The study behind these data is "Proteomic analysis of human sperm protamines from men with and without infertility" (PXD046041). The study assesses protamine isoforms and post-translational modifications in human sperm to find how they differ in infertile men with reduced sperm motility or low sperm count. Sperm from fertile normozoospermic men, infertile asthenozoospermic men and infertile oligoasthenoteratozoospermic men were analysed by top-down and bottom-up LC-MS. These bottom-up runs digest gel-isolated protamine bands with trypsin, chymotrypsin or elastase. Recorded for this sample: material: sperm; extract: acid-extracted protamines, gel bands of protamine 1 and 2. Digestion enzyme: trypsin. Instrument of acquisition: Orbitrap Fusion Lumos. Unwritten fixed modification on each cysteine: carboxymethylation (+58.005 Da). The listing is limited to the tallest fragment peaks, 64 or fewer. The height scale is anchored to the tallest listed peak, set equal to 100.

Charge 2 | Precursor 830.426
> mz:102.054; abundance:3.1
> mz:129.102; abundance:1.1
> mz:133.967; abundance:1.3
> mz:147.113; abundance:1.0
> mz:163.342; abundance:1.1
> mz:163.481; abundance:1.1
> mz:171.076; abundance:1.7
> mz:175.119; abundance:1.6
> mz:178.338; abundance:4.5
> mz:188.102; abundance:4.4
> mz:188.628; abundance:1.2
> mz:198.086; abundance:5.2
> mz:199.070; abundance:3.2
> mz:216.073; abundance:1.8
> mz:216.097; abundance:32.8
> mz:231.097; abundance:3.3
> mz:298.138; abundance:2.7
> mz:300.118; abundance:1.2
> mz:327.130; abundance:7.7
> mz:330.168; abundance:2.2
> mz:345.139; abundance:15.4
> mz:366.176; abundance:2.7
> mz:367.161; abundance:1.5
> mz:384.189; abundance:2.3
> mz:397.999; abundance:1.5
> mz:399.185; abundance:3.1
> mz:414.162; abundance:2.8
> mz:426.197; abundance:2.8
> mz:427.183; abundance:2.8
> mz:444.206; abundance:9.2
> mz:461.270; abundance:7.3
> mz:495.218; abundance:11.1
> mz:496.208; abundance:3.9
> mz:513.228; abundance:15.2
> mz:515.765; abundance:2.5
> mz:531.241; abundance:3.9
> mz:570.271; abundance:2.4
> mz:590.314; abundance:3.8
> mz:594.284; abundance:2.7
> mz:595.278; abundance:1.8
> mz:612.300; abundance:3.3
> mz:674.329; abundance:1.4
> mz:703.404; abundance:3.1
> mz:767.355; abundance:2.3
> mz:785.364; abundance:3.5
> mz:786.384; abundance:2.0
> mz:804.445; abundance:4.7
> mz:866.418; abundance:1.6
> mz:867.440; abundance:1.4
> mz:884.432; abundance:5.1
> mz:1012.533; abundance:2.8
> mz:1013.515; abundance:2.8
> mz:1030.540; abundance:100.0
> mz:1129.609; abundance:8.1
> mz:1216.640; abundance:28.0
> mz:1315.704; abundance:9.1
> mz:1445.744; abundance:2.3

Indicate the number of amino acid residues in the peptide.
A total of 15 residues.

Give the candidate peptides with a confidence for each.
NTEVSVPETLESQVK (0.99)

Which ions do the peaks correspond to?
102.054 = imm E, 129.102 = y1-H2O, 147.113 = y1, 188.102 = a2, 198.086 = b2-H2O, 199.070 = b2-NH3, 216.097 = b2, 231.097 = TE internal, 327.130 = b3-H2O, 330.168 = TEV internal, 345.139 = b3, 426.197 = b4-H2O, 427.183 = b4-NH3, 444.206 = b4, 461.270 = y4, 513.228 = b5-H2O, 531.241 = b5, 590.314 = y5, 612.300 = b6-H2O, 703.404 = y6, 804.445 = y7, 1012.533 = y9-H2O, 1013.515 = y9-NH3, 1030.540 = y9, 1129.609 = y10, 1216.640 = y11, 1315.704 = y12